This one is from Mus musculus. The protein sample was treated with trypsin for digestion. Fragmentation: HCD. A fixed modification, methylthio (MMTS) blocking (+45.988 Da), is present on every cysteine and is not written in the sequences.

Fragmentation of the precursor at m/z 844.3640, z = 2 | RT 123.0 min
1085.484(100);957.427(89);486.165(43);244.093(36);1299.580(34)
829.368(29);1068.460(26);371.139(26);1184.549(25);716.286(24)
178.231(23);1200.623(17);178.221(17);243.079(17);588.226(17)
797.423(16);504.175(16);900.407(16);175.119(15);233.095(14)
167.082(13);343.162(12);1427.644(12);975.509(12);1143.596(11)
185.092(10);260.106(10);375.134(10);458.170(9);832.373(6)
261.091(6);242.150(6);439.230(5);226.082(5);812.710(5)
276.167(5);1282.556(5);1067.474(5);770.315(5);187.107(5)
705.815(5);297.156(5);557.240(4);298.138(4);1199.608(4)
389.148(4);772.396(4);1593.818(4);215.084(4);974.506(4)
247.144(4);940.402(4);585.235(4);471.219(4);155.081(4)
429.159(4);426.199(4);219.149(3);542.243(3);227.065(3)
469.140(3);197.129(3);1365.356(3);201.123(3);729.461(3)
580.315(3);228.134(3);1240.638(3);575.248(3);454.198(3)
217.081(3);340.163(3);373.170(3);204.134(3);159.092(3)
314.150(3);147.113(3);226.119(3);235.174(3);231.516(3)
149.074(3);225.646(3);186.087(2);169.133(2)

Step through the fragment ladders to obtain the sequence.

The neutral mass is 1686.713 Da for the 2+ precursor at m/z 844.3640.

y ladder from the C-terminus, baseline water + proton = 19.018:
y1 175.119: +156.101 = R
y2 276.167: +101.048 = T
y3 439.230: +163.063 = Y
y4 588.226: +148.996 = C(+45.99)
y5 716.286: +128.060 = Q
y6 829.368: +113.082 = L/I
y7 900.407: +71.039 = A
y8 957.427: +57.020 = G
y9 1085.484: +128.057 = Q
y10 1184.549: +99.065 = V
y11 1299.580: +115.031 = D
y12 1427.644: +128.064 = Q
Step from the final y ion to the whole peptide (MH+): 260.08 = a gap consistent with E + M

The b ions, taken from the N-terminus, build up from a proton (1.007):
b2 261.091: +260.084 = a gap consistent with E + M
b3 389.148: +128.057 = Q
b4 504.175: +115.027 = D

So far the sequence reads <260.084>QDVQGALQCYTR, with masses in place of the unread parts. L is written for L/I.

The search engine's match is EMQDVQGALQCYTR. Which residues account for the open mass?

260.084: EM, 260.083 by calculation
Its calculated mass is 1686.716 Da, and the precursor gives 1686.713.

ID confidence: 0.99
Peak assignments: 175.119 y1+ | 186.087 internal-QG | 228.134 internal-VQ | 233.095 a2+ | 242.150 internal-LQ | 243.079 b2-H2O+ | 244.093 internal-QD | 260.106 internal-MQ | 261.091 b2+ | 276.167 y2+ | 343.162 internal-QDV | 371.139 b3-H2O+ | 375.134 internal-MQD | 389.148 b3+ | 439.230 y3+ | 471.219 internal-QDVQ | 486.165 b4-H2O+ | 504.175 b4+ | 585.235 b5-H2O+ | 588.226 y4+ | 705.815 y12-NH3++ | 716.286 y5+ | 770.315 b7-H2O+ | 829.368 y6+ | 900.407 y7+ | 940.402 y8-NH3+ | 957.427 y8+ | 1067.474 y9-H2O+ | 1068.460 y9-NH3+ | 1085.484 y9+ | 1184.549 y10+ | 1282.556 y11-NH3+ | 1299.580 y11+ | 1427.644 y12+